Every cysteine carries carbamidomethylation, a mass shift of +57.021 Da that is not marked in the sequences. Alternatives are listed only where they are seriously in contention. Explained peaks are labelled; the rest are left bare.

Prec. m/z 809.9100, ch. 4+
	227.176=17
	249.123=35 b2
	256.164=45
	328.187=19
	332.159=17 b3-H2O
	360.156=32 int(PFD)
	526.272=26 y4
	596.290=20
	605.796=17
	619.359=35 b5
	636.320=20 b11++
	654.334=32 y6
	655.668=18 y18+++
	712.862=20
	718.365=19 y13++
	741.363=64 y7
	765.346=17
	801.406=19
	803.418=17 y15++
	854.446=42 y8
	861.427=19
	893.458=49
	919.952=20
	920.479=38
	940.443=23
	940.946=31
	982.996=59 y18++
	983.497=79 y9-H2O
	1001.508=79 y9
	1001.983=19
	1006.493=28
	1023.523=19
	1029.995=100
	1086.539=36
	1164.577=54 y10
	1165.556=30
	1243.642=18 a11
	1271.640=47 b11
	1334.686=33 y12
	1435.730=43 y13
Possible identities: {"FTTIRPPNESQPFDGITGLYFLSGAVHDR at M+1": 0.90}
Modifications: none | Chemical formula: C147H219N39O44 | Calculated mass: 3234.6098 Da | Cleavages seen: 12 of 28

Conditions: Origin (species): Homo sapiens. Conditions of this sample: material: cultured cells; medium: RPMI 1640 with 10% fetal calf serum. These are HCD spectra.